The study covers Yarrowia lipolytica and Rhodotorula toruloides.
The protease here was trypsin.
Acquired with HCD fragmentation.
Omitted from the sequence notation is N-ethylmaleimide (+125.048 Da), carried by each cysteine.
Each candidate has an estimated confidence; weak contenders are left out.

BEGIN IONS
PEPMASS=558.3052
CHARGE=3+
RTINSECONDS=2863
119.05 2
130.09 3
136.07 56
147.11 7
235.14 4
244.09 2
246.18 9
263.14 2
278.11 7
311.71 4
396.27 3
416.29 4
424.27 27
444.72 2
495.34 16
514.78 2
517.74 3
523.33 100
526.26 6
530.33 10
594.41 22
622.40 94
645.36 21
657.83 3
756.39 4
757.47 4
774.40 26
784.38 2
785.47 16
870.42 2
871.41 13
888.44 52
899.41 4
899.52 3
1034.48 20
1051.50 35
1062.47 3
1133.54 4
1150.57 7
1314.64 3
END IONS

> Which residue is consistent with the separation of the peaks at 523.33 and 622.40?
The spacing of 99.07 matches valine (V), whose residue mass is 99.07.

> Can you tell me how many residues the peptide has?
It contains 15 residues.

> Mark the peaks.
147.11 = y1 +K | 246.18 = y2 +V | 416.29 = y4 +GI | 530.33 = y5 +N | 645.36 = y6 +D | 774.40 = y7 +E | 888.44 = y8 +N | 444.72 = y8++ | 1051.50 = y9 +Y | 526.26 = y9++ | 1150.57 = y10 +V | 424.27 = b4 | 523.33 = b5 +V | 622.40 = b6 +V | 311.71 = b6++ | 785.47 = b7 +Y | 899.52 = b8 +N | 514.78 = b9++ +E | 1314.64 = b12 +DNG | 657.83 = b12++ | 130.09 = y1-NH3 | 756.39 = y7-H2O | 870.42 = y8-H2O | 871.41 = y8-NH3 | 1034.48 = y9-NH3 | 517.74 = y9-NH3++ | 1133.54 = y10-NH3 | 396.27 = a4 | 495.34 = a5 | 594.41 = a6 | 757.47 = a7 | 235.14 = VY-CO internal | 244.09 = NE internal | 263.14 = VY internal | 278.11 = YN internal | 136.07 = imm. Y

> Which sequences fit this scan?
RGPLVVYNEDNGIVK
Estimated probability: 0.99

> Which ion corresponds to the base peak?
Identity of m/z 523.33: b5 - the first 5 residues (RGPLV), charge 1+.

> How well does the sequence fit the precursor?
Calculated m/z 558.3054 implies an error of -0.4 ppm.

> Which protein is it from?
60S ribosomal protein l2 (Rt10032_c10g4331, A0A511KLF9, Rhodotorula toruloides), residues 207 to 221; it is shared, with other genes numbering 2.

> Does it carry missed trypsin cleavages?
1 missed, following R1.